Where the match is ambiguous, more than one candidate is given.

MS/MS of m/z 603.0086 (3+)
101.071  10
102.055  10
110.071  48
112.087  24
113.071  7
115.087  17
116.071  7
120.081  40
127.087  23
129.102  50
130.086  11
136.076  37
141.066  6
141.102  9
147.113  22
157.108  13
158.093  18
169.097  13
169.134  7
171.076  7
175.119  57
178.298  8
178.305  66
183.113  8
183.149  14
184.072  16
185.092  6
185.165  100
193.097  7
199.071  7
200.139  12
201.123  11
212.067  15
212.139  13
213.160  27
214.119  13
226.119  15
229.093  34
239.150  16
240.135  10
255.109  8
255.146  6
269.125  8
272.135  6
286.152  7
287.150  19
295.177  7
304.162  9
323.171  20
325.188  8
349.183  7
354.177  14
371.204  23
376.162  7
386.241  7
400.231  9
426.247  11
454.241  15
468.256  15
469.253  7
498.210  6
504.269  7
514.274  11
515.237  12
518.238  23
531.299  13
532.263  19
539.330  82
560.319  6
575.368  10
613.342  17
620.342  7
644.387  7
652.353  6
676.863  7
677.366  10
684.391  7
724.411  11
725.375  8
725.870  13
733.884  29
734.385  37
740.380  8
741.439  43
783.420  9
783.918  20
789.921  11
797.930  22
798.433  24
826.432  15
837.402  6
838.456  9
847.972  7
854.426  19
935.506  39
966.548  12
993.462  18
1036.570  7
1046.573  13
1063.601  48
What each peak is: 101.07 (imm(Q)) | 112.09 (imm(R-NH3)) | 120.08 (imm(F)) | 129.10 (y1-H2O) | 130.09 (y1-NH3) | 147.11 (y1) | 185.17 (a2) | 213.16 (b2) | 323.17 (int PPQ) | 325.19 (int PLN) | 376.16 (int NNF) | 400.23 (y3-NH3) | 514.27 (y4-NH3) | 531.30 (y4) | 532.26 (int NNFR) | 644.39 (y5) | 724.41 (y6-NH3) | 741.44 (y6) | 797.93 (y13(2+)) | 798.43 (y13(2+)+i) | 966.55 (y8) | 1046.57 (y9-NH3) | 1063.60 (y9)
Best match: IVNNFRPPQPLNNRK
Confidence: firm, 99%
Other contenders: none
Modifications: none; Molecular formula: C80H131N27O21; Theoretical neutral mass: 1806.0013 Da; Error: +1.5 ppm; Matched intensity: 32%; Bond coverage: 7 of 14; From protein: Carbonic anhydrase (O3P69_014274, A0AAW0TB33); Position in protein: 260-274; Organism: Scylla paramamosain; Neutral mass: 1806.004 Da

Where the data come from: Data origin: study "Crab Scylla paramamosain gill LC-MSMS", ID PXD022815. Source species: Scylla paramamosain. The protease here was trypsin. Fragmentation was carried out by HCD, with Orbitrap Fusion Lumos as the instrument.